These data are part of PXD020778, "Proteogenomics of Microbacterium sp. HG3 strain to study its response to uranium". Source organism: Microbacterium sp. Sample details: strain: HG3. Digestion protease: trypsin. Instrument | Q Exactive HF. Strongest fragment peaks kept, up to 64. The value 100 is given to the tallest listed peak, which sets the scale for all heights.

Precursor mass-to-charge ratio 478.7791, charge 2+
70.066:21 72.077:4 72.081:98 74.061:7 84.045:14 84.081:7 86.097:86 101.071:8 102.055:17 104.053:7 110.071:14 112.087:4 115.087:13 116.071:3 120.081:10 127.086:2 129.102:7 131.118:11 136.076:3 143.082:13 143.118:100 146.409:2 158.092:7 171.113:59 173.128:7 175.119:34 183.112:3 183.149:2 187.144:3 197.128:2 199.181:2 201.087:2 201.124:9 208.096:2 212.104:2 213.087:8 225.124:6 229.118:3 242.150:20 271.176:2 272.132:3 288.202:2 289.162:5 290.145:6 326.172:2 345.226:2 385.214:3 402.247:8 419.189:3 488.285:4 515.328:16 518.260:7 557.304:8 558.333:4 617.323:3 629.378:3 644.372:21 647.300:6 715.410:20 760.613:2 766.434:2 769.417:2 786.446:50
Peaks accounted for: 72.08 = imm. V | 84.05 = imm. E-H2O | 86.10 = imm. L/I | 102.06 = imm. E | 112.09 = imm. R-NH3 | 115.09 = internal-AA-CO | 143.08 = internal-AA | 143.12 = a2 | 158.09 = y1-NH3 | 171.11 = b2 | 175.12 = y1 | 201.09 = internal-AE | 242.15 = b3 | 272.13 = y2-NH3 | 289.16 = y2 | 402.25 = y3 | 515.33 = y4 | 644.37 = y5 | 715.41 = y6 | 769.42 = y7-NH3 | 786.45 = y7
Best candidate: AVAAELLNR
Estimated probability: 0.99
Intensity explained: 73%
Order not shown by the fragments: A1-V2